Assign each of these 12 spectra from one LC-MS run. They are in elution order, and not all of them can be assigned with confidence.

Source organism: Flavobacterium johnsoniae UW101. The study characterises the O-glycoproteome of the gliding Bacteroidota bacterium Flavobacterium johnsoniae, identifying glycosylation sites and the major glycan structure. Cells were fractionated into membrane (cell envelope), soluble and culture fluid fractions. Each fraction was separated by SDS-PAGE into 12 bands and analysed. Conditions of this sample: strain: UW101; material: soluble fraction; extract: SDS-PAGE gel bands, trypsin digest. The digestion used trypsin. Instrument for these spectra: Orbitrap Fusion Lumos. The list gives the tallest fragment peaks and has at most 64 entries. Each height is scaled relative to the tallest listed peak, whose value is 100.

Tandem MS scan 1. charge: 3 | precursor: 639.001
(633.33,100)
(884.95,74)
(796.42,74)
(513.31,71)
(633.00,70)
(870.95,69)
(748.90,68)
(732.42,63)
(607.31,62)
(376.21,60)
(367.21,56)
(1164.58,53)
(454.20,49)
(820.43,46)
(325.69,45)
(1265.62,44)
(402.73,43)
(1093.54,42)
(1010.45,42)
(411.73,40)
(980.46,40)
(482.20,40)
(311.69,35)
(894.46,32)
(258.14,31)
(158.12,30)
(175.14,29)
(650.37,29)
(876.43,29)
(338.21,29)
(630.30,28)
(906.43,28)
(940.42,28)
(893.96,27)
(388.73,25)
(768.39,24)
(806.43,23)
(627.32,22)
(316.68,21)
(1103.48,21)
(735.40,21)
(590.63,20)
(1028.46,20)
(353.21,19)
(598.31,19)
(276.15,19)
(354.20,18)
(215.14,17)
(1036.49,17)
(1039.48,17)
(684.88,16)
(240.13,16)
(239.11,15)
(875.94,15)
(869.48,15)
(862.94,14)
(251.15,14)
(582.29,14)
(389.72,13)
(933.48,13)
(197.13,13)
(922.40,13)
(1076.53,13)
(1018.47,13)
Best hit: RVVASHTAIFREEE[+14.0157]EK (prob. 80%); alternatively another sequence or form (prob. 20%)
Interpreted peaks:
m/z 239.11: internal HT
m/z 258.14: y(2)-H2O
m/z 276.15: y(2)
m/z 316.68: b(6)-H2O++
m/z 325.69: b(6)++
m/z 367.21: b(7)-H2O++
m/z 376.21: b(7)++
m/z 402.73: b(8)-H2O++
m/z 411.73: b(8)++
m/z 513.31: b(5)
m/z 633.00: precursor-H2O+++
m/z 633.33: precursor-NH3+++
m/z 650.37: b(6)
m/z 748.90: b(13)++
m/z 820.43: b(14)++
m/z 870.95: y(15)-H2O++
m/z 875.94: b(15)-H2O++
m/z 876.43: b(15)-NH3++
m/z 884.95: b(15)++
m/z 980.46: y(7)
m/z 1076.53: y(8)-NH3
m/z 1093.54: y(8)
m/z 1164.58: y(9)
m/z 1265.62: y(10)

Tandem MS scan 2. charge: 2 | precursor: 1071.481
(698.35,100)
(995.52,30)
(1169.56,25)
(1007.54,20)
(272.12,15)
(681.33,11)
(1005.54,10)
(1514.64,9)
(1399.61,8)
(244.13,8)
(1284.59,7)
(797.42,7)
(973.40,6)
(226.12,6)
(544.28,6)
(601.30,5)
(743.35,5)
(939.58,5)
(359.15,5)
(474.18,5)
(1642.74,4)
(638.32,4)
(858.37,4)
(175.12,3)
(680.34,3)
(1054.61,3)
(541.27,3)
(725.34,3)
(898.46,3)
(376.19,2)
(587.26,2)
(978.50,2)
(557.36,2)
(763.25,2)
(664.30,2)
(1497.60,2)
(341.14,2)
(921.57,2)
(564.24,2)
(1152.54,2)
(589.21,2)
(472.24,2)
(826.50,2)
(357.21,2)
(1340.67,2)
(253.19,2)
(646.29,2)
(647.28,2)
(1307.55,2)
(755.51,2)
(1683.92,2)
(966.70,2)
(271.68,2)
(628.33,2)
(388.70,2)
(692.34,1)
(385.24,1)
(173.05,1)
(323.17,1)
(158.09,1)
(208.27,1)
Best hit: DGVLDKDDDC[+71.0371]PTVPGPASNR (prob. 90%)
Modifications: propionamide on C10; Molecular formula: C87H140N26O35S; Theoretical neutral mass: 2140.9695 Da
Interpreted peaks:
m/z 158.09: y(1)-NH3
m/z 173.05: b(2)
m/z 175.12: y(1)
m/z 226.12: internal GPA
m/z 244.13: a(3)
m/z 272.12: b(3)
m/z 323.17: internal PGPA
m/z 357.21: internal LDK
m/z 359.15: internal DKD
m/z 376.19: y(3)
m/z 472.24: internal LDKD
m/z 474.18: internal DKDD
m/z 544.28: y(5)
m/z 601.30: y(6)
m/z 628.33: b(6)
m/z 680.34: y(7)-H2O
m/z 681.33: y(7)-NH3
m/z 698.35: y(7)
m/z 725.34: b(7)-H2O
m/z 743.35: b(7)
m/z 797.42: y(8)
m/z 858.37: b(8)
m/z 898.46: y(9)
m/z 973.40: b(9)
m/z 995.52: y(10)
m/z 1152.54: y(11)-NH3
m/z 1169.56: y(11)
m/z 1284.59: y(12)
m/z 1399.61: y(13)
m/z 1497.60: y(14)-NH3
m/z 1514.64: y(14)
m/z 1642.74: y(15)

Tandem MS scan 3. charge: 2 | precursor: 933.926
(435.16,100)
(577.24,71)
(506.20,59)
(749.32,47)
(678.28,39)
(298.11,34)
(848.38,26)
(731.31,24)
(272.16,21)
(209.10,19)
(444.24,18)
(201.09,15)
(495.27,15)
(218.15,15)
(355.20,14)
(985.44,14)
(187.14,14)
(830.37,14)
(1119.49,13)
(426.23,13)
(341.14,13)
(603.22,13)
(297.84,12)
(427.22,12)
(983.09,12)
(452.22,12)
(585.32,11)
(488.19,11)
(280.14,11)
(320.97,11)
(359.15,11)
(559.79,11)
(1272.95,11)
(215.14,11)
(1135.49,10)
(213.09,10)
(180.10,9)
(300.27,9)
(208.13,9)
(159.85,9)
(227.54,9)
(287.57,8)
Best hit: AETGLLM[+15.9949]GTEVATAAHC[+47.9847]K (prob. 85%); alternatively another sequence or form (prob. 15%)
Modifications: oxidation on M7 and trioxidation on C17; Molecular formula: C75H127N21O30S2; Theoretical neutral mass: 1865.8499 Da
Interpreted peaks:
m/z 201.09: b(2)
m/z 209.10: internal AH
m/z 272.16: internal TGL
m/z 280.14: internal AAH
m/z 298.11: y(2)
m/z 341.14: b(4)-H2O
m/z 359.15: b(4)
m/z 435.16: y(3)
m/z 488.19: y(4)-H2O
m/z 506.20: y(4)
m/z 577.24: y(5)
m/z 585.32: b(6)
m/z 678.28: y(6)
m/z 731.31: y(7)-H2O
m/z 749.32: y(7)
m/z 830.37: y(8)-H2O
m/z 848.38: y(8)
m/z 1135.49: y(11)

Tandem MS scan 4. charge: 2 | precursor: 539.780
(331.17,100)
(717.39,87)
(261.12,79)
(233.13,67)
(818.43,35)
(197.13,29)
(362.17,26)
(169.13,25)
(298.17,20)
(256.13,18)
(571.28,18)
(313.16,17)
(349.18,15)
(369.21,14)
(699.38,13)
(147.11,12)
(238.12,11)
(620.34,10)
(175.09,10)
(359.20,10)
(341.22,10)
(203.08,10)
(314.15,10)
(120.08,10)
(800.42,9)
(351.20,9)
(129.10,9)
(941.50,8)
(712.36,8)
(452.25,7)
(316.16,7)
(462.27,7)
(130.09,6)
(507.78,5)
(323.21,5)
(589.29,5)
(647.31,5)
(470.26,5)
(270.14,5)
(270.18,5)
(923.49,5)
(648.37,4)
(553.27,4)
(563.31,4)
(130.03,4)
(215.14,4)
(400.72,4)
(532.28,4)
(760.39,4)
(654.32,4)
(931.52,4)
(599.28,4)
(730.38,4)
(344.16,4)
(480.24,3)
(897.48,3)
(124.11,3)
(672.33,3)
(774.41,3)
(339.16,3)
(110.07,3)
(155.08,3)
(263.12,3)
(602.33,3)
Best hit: M[+15.9949]LTPGTLW[+15.9949]K (prob. 90%)
Modifications: oxidation on M1 and oxidation on W8; Molecular formula: C49H79N11O14S; Theoretical neutral mass: 1077.5529 Da
Interpreted peaks:
m/z 129.10: y(1)-H2O
m/z 130.09: y(1)-NH3
m/z 147.11: y(1)
m/z 155.08: internal PG
m/z 197.13: b(2)-CH4SO
m/z 215.14: internal LT
m/z 233.13: a(2)
m/z 238.12: internal TPG-H2O
m/z 256.13: internal TPG
m/z 261.12: b(2)
m/z 298.17: b(3)-CH4SO
m/z 316.16: internal LW[+15.9949]
m/z 331.17: y(2)-H2O
m/z 344.16: b(3)-H2O
m/z 349.18: y(2)
m/z 359.20: y(6)++
m/z 362.17: b(3)
m/z 369.21: internal LTPG
m/z 400.72: y(7)-H2O++
m/z 452.25: b(5)-CH4SO
m/z 462.27: y(3)
m/z 507.78: precursor-CH4SO++
m/z 563.31: y(4)
m/z 571.28: internal PGTLW[+15.9949]
m/z 599.28: b(6)-H2O
m/z 602.33: y(5)-H2O
m/z 620.34: y(5)
m/z 699.38: y(6)-H2O
m/z 712.36: b(7)-H2O
m/z 717.39: y(6)
m/z 730.38: b(7)
m/z 800.42: y(7)-H2O
m/z 818.43: y(7)
m/z 931.52: y(8)

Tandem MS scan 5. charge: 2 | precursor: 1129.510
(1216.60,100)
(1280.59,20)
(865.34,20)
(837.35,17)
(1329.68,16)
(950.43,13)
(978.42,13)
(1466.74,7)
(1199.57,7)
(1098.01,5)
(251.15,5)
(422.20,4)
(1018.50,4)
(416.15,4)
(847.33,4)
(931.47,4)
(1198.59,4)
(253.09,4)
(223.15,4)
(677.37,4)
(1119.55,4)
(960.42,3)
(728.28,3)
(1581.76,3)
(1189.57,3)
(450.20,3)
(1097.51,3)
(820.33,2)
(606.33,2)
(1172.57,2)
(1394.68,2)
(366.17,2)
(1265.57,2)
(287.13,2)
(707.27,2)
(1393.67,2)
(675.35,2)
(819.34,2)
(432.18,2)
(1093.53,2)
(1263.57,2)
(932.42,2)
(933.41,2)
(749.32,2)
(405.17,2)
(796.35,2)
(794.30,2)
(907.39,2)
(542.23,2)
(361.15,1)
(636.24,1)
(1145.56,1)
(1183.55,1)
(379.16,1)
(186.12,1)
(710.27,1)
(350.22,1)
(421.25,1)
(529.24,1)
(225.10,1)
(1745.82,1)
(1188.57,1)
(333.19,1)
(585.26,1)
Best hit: ASAGYYDHLPTSGNM[+15.9949]AGQAFR[+28.0313] (prob. 90%)
Modifications: oxidation on M15 and dimethylation on R21; Molecular formula: C98H144N28O32S; Theoretical neutral mass: 2257.0222 Da
Interpreted peaks:
m/z 186.12: y(1)-NH3
m/z 287.13: b(4)
m/z 333.19: y(2)-NH3
m/z 350.22: y(2)
m/z 366.17: internal DHL
m/z 379.16: internal SAGY
m/z 416.15: internal YDH
m/z 421.25: y(3)
m/z 422.20: a(5)
m/z 432.18: b(5)-H2O
m/z 450.20: b(5)
m/z 529.24: b(10)-H2O++
m/z 606.33: y(5)
m/z 677.37: y(6)
m/z 710.27: b(7)-H2O
m/z 728.28: b(7)
m/z 837.35: a(8)
m/z 847.33: b(8)-H2O
m/z 865.34: b(8)
m/z 931.47: y(9)-CH4SO
m/z 950.43: a(9)
m/z 960.42: b(9)-H2O
m/z 978.42: b(9)
m/z 1018.50: y(10)-CH4SO
m/z 1097.51: precursor-CH4SO++
m/z 1098.01: precursor-CH4SO++ isotope
m/z 1119.55: y(11)-CH4SO
m/z 1183.55: y(11)
m/z 1216.60: y(12)-CH4SO
m/z 1263.57: b(12)
m/z 1280.59: y(12)
m/z 1329.68: y(13)-CH4SO
m/z 1393.67: y(13)
m/z 1394.68: y(13) isotope
m/z 1466.74: y(14)-CH4SO
m/z 1581.76: y(15)-CH4SO

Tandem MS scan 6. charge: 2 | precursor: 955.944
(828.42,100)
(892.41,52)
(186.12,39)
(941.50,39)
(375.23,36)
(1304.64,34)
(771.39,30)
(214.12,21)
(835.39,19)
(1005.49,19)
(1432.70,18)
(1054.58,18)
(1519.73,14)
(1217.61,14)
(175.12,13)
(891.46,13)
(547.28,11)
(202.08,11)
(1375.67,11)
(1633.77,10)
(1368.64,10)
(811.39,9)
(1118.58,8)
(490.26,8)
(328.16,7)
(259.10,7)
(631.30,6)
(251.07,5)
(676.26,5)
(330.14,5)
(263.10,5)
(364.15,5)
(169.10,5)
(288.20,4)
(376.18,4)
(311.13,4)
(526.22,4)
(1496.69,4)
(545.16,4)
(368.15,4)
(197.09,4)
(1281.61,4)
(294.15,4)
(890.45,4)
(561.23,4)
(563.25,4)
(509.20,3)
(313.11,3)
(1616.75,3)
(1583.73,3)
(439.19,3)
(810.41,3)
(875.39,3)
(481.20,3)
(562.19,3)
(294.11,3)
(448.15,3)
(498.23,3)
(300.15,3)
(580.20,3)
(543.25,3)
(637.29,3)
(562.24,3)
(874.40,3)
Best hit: NVNSGASM[+31.9898]LLGPTM[+15.9949]DSLR (prob. 90%)
Modifications: dioxidation on M8 and oxidation on M14; Molecular formula: C76H131N23O30S2; Theoretical neutral mass: 1909.8874 Da
Interpreted peaks:
m/z 175.12: y(1)
m/z 186.12: a(2)
m/z 197.09: b(2)-NH3
m/z 214.12: b(2)
m/z 259.10: internal NSG
m/z 288.20: y(2)
m/z 311.13: b(3)-NH3
m/z 328.16: b(3)
m/z 330.14: internal NSGA
m/z 364.15: internal SM[+31.9898]L
m/z 375.23: y(3)
m/z 490.26: y(4)
m/z 526.22: b(6)-NH3
m/z 543.25: b(6)
m/z 637.29: y(5)
m/z 771.39: y(7)-CH4SO
m/z 828.42: y(8)-CH4SO
m/z 835.39: y(7)
m/z 874.40: y(8)-H2O
m/z 875.39: y(8)-NH3
m/z 892.41: y(8)
m/z 941.50: y(9)-CH4SO
m/z 1005.49: y(9)
m/z 1054.58: y(10)-CH4SO
m/z 1118.58: y(10)
m/z 1217.61: y(11)-CH4SO
m/z 1281.61: y(11)
m/z 1304.64: y(12)-CH4SO
m/z 1368.64: y(12)
m/z 1375.67: y(13)-CH4SO
m/z 1432.70: y(14)-CH4SO
m/z 1496.69: y(14)
m/z 1519.73: y(15)-CH4SO
m/z 1583.73: y(15)
m/z 1633.77: y(16)-CH4SO

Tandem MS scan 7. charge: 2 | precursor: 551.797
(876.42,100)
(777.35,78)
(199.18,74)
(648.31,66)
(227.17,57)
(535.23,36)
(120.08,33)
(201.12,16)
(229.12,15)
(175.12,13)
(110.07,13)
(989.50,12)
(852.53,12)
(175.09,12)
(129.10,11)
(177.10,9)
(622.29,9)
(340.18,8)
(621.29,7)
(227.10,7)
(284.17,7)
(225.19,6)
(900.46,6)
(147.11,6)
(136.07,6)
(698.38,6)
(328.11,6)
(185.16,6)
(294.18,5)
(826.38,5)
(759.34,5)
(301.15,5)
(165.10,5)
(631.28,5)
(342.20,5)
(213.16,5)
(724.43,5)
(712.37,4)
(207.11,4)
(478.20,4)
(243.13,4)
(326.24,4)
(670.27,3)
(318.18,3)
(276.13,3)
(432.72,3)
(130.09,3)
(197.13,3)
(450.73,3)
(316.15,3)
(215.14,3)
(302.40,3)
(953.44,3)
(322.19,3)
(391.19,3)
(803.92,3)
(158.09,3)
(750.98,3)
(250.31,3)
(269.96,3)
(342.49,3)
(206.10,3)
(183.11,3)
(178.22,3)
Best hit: LLVELGC[+57.0215]E[+14.0157]R (prob. 90%)
Modifications: carbamidomethylation on C7 and methylation on E8; Molecular formula: C47H83N13O15S; Theoretical neutral mass: 1101.5852 Da
Interpreted peaks:
m/z 158.09: y(1)-NH3
m/z 175.12: y(1)
m/z 185.16: internal LV-CO
m/z 199.18: a(2)
m/z 201.12: internal VE-CO
m/z 213.16: internal LV
m/z 215.14: internal EL-CO
m/z 227.17: b(2)
m/z 229.12: internal VE
m/z 243.13: internal EL
m/z 301.15: y(2)-NH3
m/z 316.15: y(5)-NH3++
m/z 318.18: y(2)
m/z 326.24: b(3)
m/z 342.20: internal LVE
m/z 478.20: y(3)
m/z 535.23: y(4)
m/z 631.28: y(5)-NH3
m/z 648.31: y(5)
m/z 759.34: y(6)-H2O
m/z 777.35: y(6)
m/z 876.42: y(7)
m/z 989.50: y(8)

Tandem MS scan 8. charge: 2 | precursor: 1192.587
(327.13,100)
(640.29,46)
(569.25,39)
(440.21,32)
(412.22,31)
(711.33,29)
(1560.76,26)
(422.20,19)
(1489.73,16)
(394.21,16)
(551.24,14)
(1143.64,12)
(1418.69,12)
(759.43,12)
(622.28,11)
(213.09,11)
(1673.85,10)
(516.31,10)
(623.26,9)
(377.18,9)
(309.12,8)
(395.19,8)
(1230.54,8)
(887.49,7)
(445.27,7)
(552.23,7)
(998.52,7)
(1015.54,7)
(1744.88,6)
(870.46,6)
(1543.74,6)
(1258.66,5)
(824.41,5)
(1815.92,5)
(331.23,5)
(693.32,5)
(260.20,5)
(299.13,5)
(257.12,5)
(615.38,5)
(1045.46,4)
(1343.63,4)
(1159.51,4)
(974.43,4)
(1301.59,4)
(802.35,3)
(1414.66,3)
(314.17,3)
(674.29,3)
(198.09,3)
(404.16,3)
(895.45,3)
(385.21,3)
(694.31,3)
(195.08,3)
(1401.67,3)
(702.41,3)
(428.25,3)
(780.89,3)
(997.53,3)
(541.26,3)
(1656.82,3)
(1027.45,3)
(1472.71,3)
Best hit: [+26.0157]-EGNIEAAIAAC[+57.0215]DKQQGSVANAIK (prob. 90%)
Modifications: an acetaldehyde adduct on the N-terminus and carbamidomethylation on C11; Theoretical neutral mass: 2383.1802 Da
Interpreted peaks:
m/z 195.08: b(2)-H2O
m/z 213.09: b(2)
m/z 257.12: internal QQ
m/z 260.20: y(2)
m/z 299.13: a(3)
m/z 309.12: b(3)-H2O
m/z 314.17: internal IEA
m/z 327.13: b(3)
m/z 331.23: y(3)
m/z 385.21: internal IEAA
m/z 404.16: internal C[+57.0215]DK
m/z 412.22: a(4)
m/z 422.20: b(4)-H2O
m/z 428.25: y(4)-NH3
m/z 440.21: b(4)
m/z 445.27: y(4)
m/z 516.31: y(5)
m/z 541.26: a(5)
m/z 551.24: b(5)-H2O
m/z 552.23: b(5)-NH3
m/z 569.25: b(5)
m/z 615.38: y(6)
m/z 622.28: b(6)-H2O
m/z 623.26: b(6)-NH3
m/z 640.29: b(6)
m/z 693.32: b(7)-H2O
m/z 702.41: y(7)
m/z 711.33: b(7)
m/z 759.43: y(8)
m/z 780.89: y(15)++
m/z 824.41: b(8)
m/z 870.46: y(9)-NH3
m/z 887.49: y(9)
m/z 895.45: b(9)
m/z 997.53: y(10)-H2O
m/z 998.52: y(10)-NH3
m/z 1015.54: y(10)
m/z 1143.64: y(11)
m/z 1258.66: y(12)
m/z 1401.67: y(13)-NH3
m/z 1418.69: y(13)
m/z 1472.71: y(14)-NH3
m/z 1489.73: y(14)
m/z 1543.74: y(15)-NH3
m/z 1560.76: y(15)
m/z 1656.82: y(16)-NH3
m/z 1673.85: y(16)
m/z 1744.88: y(17)
m/z 1815.92: y(18)

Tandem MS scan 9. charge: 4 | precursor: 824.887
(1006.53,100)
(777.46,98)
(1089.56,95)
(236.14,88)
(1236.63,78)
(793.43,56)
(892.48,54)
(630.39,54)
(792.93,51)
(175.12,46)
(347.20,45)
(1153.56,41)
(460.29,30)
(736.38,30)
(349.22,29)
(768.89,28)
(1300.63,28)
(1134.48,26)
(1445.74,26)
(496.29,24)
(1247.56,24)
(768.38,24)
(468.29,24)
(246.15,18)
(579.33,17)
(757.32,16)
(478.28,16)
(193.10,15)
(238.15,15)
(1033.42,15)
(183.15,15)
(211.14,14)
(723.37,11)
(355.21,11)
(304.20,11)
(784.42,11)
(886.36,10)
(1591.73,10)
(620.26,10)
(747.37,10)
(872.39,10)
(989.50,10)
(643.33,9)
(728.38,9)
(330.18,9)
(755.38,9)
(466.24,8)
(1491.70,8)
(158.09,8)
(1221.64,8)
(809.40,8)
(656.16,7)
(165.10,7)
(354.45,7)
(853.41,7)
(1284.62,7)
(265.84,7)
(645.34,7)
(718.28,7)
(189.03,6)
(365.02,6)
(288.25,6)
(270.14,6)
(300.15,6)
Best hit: ASN[+0.9840]GASDFGNKFGQPLITGSVLTFEHSENDR (prob. 70%); alternatively ASNGASDFGN[+0.9840]KFGQPLITGSVLTFEHSENDR (prob. 15%); alternatively another sequence or form (prob. 15%)
Interpreted peaks (top candidate):
m/z 158.09: y(1)-NH3
m/z 175.12: y(1)
m/z 620.26: y(5)
m/z 757.32: y(6)
m/z 853.41: b(17)++
m/z 886.36: y(7)
m/z 1033.42: y(8)
m/z 1134.48: y(9)
m/z 1247.56: y(10)
m/z 1591.73: y(14)

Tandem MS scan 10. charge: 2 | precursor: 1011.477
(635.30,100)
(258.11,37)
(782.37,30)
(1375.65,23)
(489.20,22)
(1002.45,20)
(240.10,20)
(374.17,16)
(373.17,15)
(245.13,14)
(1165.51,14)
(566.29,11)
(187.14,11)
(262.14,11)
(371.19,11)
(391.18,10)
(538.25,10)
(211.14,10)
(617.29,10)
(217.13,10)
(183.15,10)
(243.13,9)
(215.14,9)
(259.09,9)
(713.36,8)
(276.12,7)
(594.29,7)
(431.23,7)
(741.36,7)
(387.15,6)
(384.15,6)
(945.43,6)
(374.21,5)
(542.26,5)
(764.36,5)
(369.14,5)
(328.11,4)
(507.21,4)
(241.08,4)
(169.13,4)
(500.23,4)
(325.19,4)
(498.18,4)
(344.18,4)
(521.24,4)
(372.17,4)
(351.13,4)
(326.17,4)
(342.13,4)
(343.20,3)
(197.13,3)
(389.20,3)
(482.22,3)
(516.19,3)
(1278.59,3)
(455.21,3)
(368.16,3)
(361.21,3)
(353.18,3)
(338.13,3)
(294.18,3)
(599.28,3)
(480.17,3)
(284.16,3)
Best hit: SSTIEEPLYGYFPFEDK (prob. 90%)
Modifications: none; Molecular formula: C95H132N18O31; Theoretical neutral mass: 2020.9306 Da
Interpreted peaks:
m/z 183.15: internal PL-CO
m/z 187.14: internal TI-CO
m/z 197.13: internal TI-H2O
m/z 211.14: internal PL
m/z 215.14: internal TI
m/z 217.13: internal FP-CO
m/z 241.08: internal EE-H2O
m/z 243.13: internal IE
m/z 245.13: internal FP
m/z 258.11: b(3)-H2O
m/z 259.09: internal EE
m/z 262.14: y(2)
m/z 276.12: b(3)
m/z 326.17: internal TIE-H2O
m/z 344.18: internal TIE
m/z 361.21: a(4)
m/z 368.16: internal GYF
m/z 371.19: b(4)-H2O
m/z 372.17: internal IEE
m/z 373.17: y(3)-H2O
m/z 374.17: internal PFE
m/z 374.21: internal PLY
m/z 384.15: internal YGY
m/z 389.20: b(4)
m/z 391.18: y(3)
m/z 431.23: internal PLYG
m/z 489.20: internal PFED
m/z 500.23: b(5)-H2O
m/z 521.24: internal FPFE
m/z 538.25: y(4)
m/z 594.29: internal PLYGY
m/z 617.29: y(5)-H2O
m/z 635.30: y(5)
m/z 741.36: internal PLYGYF
m/z 764.36: y(6)-H2O
m/z 782.37: y(6)
m/z 945.43: y(7)
m/z 1002.45: y(8)
m/z 1165.51: y(9)
m/z 1278.59: y(10)
m/z 1375.65: y(11)

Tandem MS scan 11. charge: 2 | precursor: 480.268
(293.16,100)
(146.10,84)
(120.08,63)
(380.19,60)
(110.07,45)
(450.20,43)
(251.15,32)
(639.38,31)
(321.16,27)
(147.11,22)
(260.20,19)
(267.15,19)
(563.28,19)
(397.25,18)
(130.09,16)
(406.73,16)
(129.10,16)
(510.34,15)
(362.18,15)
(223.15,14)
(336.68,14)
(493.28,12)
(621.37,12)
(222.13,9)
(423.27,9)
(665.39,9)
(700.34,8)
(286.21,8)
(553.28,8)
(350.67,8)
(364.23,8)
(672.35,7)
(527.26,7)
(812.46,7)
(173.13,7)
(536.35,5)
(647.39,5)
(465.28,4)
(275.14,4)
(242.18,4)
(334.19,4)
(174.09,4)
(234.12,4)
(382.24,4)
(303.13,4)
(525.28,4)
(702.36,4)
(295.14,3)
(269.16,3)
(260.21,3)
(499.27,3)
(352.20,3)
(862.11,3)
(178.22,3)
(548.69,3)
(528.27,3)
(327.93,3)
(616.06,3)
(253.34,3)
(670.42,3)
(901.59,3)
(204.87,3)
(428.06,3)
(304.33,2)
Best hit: [+26.0157]-FFELHIK (prob. 50%); alternatively another sequence or form (prob. 50%)
Interpreted peaks:
m/z 110.07: H immonium
m/z 120.08: F immonium
m/z 129.10: y(1)-H2O
m/z 130.09: y(1)-NH3
m/z 146.10: a(1)
m/z 147.11: y(1)
m/z 174.09: b(1)
m/z 223.15: internal LH-CO
m/z 242.18: y(2)-H2O
m/z 251.15: internal LH
m/z 260.20: y(2)
m/z 293.16: a(2)
m/z 321.16: b(2)
m/z 350.67: b(5)++
m/z 362.18: internal ELH-H2O
m/z 364.23: internal LHI
m/z 380.19: internal ELH
m/z 397.25: y(3)
m/z 450.20: b(3)
m/z 493.28: internal ELHI
m/z 510.34: y(4)
m/z 527.26: internal FELH
m/z 563.28: b(4)
m/z 621.37: y(5)-H2O
m/z 639.38: y(5)
m/z 672.35: a(5)
m/z 700.34: b(5)

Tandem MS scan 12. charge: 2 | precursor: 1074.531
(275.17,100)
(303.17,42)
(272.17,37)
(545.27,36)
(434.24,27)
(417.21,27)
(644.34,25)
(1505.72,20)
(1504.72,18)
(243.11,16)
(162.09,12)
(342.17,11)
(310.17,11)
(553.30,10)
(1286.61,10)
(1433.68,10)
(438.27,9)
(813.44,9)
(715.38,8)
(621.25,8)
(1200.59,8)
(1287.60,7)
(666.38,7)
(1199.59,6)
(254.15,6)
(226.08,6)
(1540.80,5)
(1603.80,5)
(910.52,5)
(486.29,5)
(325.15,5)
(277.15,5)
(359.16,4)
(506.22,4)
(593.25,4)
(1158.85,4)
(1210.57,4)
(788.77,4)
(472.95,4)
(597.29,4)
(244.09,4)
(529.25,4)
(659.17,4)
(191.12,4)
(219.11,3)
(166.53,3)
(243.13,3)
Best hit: [+26.0157]-YINQVAFSGAEEFLDKYK (prob. 90%)
Modifications: an acetaldehyde adduct on the N-terminus; Theoretical neutral mass: 2147.0575 Da
Interpreted peaks:
m/z 162.09: a(1)
m/z 191.12: internal AF-CO
m/z 219.11: internal AF
m/z 243.11: internal NQ
m/z 275.17: a(2)
m/z 303.17: b(2)
m/z 310.17: y(2)
m/z 342.17: internal NQV
m/z 417.21: b(3)
m/z 438.27: y(3)
m/z 545.27: b(4)
m/z 553.30: y(4)
m/z 644.34: b(5)
m/z 666.38: y(5)
m/z 715.38: b(6)
m/z 813.44: y(6)
m/z 1199.59: y(10)
m/z 1200.59: y(10) isotope
m/z 1286.61: y(11)
m/z 1433.68: y(12)
m/z 1504.72: y(13)
m/z 1505.72: y(13) isotope
m/z 1603.80: y(14)